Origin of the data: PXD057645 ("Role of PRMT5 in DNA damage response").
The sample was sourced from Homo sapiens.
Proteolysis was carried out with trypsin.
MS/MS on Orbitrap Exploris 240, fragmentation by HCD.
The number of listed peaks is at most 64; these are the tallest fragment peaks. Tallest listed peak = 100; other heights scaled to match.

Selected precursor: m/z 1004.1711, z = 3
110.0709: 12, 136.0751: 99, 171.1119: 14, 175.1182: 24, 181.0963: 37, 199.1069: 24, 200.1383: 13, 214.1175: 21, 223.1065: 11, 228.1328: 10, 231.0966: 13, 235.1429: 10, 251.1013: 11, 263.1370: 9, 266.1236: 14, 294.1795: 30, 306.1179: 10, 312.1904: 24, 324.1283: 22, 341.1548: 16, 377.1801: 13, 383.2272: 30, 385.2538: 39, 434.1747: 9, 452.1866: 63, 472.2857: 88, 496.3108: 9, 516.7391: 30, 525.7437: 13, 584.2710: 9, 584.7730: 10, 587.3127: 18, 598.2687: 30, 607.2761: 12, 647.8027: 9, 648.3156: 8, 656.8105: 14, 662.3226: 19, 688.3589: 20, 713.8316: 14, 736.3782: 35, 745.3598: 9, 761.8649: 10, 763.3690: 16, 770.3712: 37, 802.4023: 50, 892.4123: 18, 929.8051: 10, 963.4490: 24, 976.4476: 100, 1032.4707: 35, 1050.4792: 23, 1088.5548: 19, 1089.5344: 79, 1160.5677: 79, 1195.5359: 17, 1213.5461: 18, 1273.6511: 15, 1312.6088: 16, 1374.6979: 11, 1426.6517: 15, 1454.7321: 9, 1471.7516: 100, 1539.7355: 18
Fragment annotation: 110.07 -> imm H | 136.08 -> imm Y | 171.11 -> PT-28 internal | 175.12 -> y1 | 181.10 -> PT-18 internal | 199.11 -> PT internal | 214.12 -> VN internal | 223.11 -> SY-28 internal | 228.13 -> y4-17^2 | 231.10 -> TE internal | 235.14 -> YV-28 internal | 251.10 -> SY internal | 263.14 -> YV internal | 266.12 -> HQ internal | 294.18 -> PLT-18 internal | 306.12 -> b3-18 | 312.19 -> PLT internal | 324.13 -> b3 | 377.18 -> YVN internal | 383.23 -> PTIA internal | 385.25 -> y3 | 434.17 -> b4-18 | 452.19 -> b4 | 472.29 -> y4 | 496.31 -> PTIAL internal | 516.74 -> b10-18^2 | 525.74 -> b10^2 | 587.31 -> y5 | 598.27 -> b11-18^2 | 607.28 -> b11^2 | 647.80 -> b12-18^2 | 656.81 -> b12^2 | 662.32 -> b6 | 688.36 -> y6 | 713.83 -> b13^2 | 736.38 -> y13^2 | 745.36 -> b7-18 | 761.86 -> b14-17^2 | 763.37 -> b7 | 770.37 -> b14^2 | 802.40 -> y7 | 892.41 -> b8 | 963.45 -> b9 | 976.45 -> y8 | 1032.47 -> b10-18 | 1050.48 -> b10 | 1089.53 -> y9 | 1160.57 -> y10 | 1195.54 -> b11-18 | 1213.55 -> b11 | 1273.65 -> y11 | 1312.61 -> b12 | 1374.70 -> y12 | 1426.65 -> b13 | 1454.73 -> y13-17 | 1471.75 -> y13 | 1539.74 -> b14
Candidate sequences:
  ADHQPLTEASYVNLPTIALC[Propionamide]NTDSPLR (90%)
Mods: propionamide on C20
Chemical formula: C130H208N36O44S
Calculated mass: 3009.4866 Da
Mass error: +1.6 ppm
Share of listed intensity explained: 95%
Cleavages seen: 22 of 26
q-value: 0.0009